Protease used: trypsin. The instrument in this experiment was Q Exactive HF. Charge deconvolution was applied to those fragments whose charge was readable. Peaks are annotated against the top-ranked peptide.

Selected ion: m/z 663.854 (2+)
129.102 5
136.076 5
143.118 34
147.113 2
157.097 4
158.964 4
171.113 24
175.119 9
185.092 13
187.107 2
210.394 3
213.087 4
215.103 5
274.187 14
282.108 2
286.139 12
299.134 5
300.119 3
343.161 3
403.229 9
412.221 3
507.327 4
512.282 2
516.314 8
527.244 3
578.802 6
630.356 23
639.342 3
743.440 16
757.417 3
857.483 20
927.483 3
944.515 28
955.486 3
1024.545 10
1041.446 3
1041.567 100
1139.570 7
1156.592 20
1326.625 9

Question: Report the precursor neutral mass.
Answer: 1325.693 Da, where the mass equals 2 times (m/z − 1.00728).

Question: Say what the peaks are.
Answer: 175.119: y1; 274.187: y2; 403.229: y3; 516.314: y4; 630.356: y5; 743.440: y6; 857.483: y7; 944.515: y8; 1041.567: y9; 1156.592: y10; 578.802: y10^2+; 171.113: b2; 286.139: b3; 927.483: y8-NH3; 1024.545: y9-NH3; 512.282: y9-H2O^2+; 1139.570: y10-NH3; 143.118: a2; 157.097: int. PS-CO; 185.092: int. PS; 187.107: int. VD-CO; 213.087: int. DP; 215.103: int. VD; 282.108: int. DPS-H2O; 299.134: int. PSN; 300.119: int. DPS; 412.221: int. PSNL; 639.342: int. PSNLNI

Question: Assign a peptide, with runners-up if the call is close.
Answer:
1) AVDPSNLNIEVR 0.99

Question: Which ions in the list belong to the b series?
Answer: b2 and b3.

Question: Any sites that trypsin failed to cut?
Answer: Count: 0.

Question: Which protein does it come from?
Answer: Uncharacterized protein (NCAV_1579, A0A2K5AT13), residues 66 to 77.